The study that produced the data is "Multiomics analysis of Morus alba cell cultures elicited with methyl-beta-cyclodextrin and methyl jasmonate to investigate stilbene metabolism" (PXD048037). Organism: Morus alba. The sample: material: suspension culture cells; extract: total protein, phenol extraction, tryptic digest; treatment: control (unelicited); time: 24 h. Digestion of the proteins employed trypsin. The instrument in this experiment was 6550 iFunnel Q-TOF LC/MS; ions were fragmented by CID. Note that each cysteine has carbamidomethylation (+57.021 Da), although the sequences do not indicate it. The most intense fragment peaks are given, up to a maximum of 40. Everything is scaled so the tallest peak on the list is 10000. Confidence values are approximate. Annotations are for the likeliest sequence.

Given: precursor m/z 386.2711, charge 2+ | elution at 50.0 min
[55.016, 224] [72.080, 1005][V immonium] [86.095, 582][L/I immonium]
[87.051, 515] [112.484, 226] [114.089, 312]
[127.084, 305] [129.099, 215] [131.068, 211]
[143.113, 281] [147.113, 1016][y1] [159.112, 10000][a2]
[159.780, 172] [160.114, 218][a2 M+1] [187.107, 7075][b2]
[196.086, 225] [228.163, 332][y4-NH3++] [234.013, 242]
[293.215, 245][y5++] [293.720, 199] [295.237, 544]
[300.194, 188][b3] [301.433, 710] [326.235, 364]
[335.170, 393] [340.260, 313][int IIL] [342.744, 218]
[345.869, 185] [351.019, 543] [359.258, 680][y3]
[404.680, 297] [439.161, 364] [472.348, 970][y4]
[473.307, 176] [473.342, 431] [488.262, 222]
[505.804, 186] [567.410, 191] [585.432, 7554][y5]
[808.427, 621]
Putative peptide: SVIILVK, 0.75